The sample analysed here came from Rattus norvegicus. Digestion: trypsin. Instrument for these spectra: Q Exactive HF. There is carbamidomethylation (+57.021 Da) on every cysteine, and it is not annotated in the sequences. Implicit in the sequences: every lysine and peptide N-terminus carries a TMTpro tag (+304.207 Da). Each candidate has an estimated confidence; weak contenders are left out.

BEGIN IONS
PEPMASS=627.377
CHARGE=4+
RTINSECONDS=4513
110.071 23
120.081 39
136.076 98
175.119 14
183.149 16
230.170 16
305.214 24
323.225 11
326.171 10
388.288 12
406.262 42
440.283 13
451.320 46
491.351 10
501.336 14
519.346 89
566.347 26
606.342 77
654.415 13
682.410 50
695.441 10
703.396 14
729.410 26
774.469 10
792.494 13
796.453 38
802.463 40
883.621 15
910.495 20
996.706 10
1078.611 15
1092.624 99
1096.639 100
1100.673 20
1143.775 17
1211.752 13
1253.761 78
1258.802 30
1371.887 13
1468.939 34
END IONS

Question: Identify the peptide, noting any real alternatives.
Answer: TLYNNQPIDFLKK
Conf.: 99%

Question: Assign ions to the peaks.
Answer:
- 451.32: y1
- 883.62: y2
- 996.71: y3
- 1143.78: y4
- 1258.80: y5
- 1371.89: y6
- 1468.94: y7
- 406.26: b1
- 519.35: b2
- 682.41: b3
- 796.45: b4
- 910.50: b5
- 501.34: b2-H2O
- 491.35: a2
- 654.42: a3
- 326.17: internal PID
- 120.08: imm(F)
- 136.08: imm(Y)
- 305.21: whole tag

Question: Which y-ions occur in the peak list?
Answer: y1, y2, y3, y4, y5, y6 and y7.

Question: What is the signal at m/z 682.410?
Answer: The m/z 682.410 peak is b3, meaning the first 3 residues (TLY), charge 1+.

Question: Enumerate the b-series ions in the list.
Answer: b1, b2, b3, b4 and b5.